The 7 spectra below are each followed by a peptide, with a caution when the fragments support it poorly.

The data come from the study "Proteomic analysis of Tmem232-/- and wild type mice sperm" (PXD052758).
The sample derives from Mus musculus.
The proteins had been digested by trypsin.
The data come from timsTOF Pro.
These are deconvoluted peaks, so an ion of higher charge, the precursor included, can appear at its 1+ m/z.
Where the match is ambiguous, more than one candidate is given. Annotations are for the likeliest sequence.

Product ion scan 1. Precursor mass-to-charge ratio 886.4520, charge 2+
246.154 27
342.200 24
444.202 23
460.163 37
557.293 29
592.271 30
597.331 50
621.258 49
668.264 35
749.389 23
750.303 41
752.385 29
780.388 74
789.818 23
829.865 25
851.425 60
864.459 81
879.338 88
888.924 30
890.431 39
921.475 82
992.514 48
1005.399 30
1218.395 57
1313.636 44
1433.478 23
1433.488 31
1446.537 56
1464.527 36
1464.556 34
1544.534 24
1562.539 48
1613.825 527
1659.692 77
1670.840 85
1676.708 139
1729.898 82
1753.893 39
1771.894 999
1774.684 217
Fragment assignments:
- p+, 1771.89
- y19+, 1613.83
- y20+, 1670.84
- y11+, 921.48
- y10+, 864.46
- b9+, 780.39
- b10+, 851.43
- y7+, 597.33
- y12+, 992.51
- b11-H2O+, 890.43
- b7-H2O+, 592.27
What it could be: {"TGPP[+15.9949]GPSGIAGPP[+15.9949]GPPGAAGK": "unlikely, 30%", "another sequence or form": "likely, 70%"}

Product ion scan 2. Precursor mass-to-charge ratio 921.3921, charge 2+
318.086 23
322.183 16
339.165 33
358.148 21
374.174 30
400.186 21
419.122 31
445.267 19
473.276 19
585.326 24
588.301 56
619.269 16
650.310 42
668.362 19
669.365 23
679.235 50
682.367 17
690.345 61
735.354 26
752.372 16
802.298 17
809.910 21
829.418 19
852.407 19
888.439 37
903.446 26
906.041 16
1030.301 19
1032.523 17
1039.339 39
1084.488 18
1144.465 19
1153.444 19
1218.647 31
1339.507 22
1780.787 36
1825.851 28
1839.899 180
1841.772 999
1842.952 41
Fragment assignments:
- p+, 1841.77
- y5+, 690.35
- b6+, 679.24
- b9+, 1039.34
What it could be: {"M[+15.9949]FSEAD[-18.0106]AC[+57.0215]ELWIDEK": "unlikely, 15%", "M[+15.9949]FS[-18.0106]EADAC[+57.0215]ELWIDEK": "unlikely, 10%", "M[+15.9949]FSE[-18.0106]ADAC[+57.0215]ELWIDEK": "unlikely, 10%", "another sequence or form": "likely, 65%"}

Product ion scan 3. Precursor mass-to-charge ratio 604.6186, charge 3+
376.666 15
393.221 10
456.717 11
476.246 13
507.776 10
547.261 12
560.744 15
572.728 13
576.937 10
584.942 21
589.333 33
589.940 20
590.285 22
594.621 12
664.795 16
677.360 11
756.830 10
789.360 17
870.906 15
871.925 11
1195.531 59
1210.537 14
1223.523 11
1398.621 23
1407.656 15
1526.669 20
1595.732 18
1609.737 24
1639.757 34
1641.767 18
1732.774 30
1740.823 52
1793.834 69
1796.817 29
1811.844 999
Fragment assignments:
- p+, 1811.84
- a11+, 1195.53
- y15+, 1740.82
- y14+, 1639.76
- y5+, 589.33
- y12+, 1398.62
- y13+, 1526.67
- b13+, 1407.66
- y15++, 870.91
- y4+, 476.25
- y14+++, 547.26
- b11+, 1223.52
What it could be: {"ATLQAEQLSNELATER and a calcium ion in place of two protons (+37.947 Da), position not fixed by the fragments": "possible, 40%", "another sequence or form": "possible, 60%"}

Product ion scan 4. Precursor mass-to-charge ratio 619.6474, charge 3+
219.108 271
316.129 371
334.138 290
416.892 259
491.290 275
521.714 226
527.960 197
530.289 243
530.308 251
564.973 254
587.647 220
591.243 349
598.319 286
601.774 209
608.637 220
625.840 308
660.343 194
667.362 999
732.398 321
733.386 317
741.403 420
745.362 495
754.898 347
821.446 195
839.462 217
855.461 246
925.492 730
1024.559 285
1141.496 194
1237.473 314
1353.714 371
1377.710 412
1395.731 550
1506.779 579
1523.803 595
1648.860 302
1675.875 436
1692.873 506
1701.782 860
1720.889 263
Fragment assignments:
- y5+, 667.36
- y7+, 925.49
- y12+, 1523.80
- y12-NH3+, 1506.78
- y11+, 1395.73
- y14-NH3+, 1692.87
- y11-H2O+, 1377.71
- b3-H2O+, 316.13
- b5+, 591.24
- b3+, 334.14
- y8+, 1024.56
- y4+, 530.31
- y14++, 855.46
- y6-NH3+, 821.45
What it could be: {"M[+15.9949]SVQEEIVSK[+43.0058]HNQLR": "probable, 90%"}

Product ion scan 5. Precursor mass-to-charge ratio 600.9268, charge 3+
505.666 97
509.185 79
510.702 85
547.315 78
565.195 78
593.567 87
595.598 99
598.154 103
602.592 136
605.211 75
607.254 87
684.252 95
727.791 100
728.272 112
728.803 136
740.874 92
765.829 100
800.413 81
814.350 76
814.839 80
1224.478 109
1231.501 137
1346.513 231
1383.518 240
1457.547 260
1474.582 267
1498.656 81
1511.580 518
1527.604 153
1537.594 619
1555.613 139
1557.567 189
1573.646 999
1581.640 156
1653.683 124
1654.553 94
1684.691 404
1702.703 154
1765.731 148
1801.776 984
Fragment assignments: no assignments
What it could be: unassigned

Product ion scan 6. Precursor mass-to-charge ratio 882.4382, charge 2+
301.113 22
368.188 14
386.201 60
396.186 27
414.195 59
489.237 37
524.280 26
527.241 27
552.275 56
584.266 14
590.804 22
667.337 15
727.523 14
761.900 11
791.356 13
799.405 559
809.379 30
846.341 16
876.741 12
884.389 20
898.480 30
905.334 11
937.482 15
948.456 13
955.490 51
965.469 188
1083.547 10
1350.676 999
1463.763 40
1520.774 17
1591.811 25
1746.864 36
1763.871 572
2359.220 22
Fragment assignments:
- y15+, 1350.68
- y9+, 799.41
- b11+, 965.47
- a5+, 386.20
- b5+, 414.20
- int(P[+15.9949]GPQGV), 552.28
- y11+, 955.49
- y16+, 1463.76
- y5+, 489.24
- y10+, 898.48
- b9+, 809.38
- b6+, 527.24
- b5-H2O+, 396.19
- y18+, 1591.81
- b4+, 301.11
- y13++, 590.80
- y17+, 1520.77
- y15-NH3++, 667.34
- y11-H2O+, 937.48
- int(PGGVG), 368.19
- b7+, 584.27
- b11-NH3+, 948.46
- b9-H2O+, 791.36
- y12+, 1083.55
What it could be: {"GDAGLP[+15.9949]GPQGVPGGVGSP[+15.9949]GR": "likely, 70%", "another sequence or form": "unlikely, 30%"}

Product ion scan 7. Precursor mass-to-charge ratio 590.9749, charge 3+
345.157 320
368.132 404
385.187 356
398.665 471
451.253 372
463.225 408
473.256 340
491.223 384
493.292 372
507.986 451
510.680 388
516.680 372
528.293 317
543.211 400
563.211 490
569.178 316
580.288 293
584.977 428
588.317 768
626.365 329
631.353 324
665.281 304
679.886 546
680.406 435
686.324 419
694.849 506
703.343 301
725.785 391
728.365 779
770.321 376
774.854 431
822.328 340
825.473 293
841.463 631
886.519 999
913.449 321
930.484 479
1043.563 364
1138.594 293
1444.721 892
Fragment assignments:
- y11+, 1444.72
- b7+, 728.37
- y4+, 588.32
- b8+, 841.46
- y7+, 930.48
- p-H2O+++, 584.98
- y5-NH3+, 686.32
- y8+, 1043.56
- y7-NH3+, 913.45
- y5+, 703.34
What it could be: {"GAVVHYTILNN[+0.9840]HIYR": "possible, 45%", "another sequence or form": "possible, 55%"}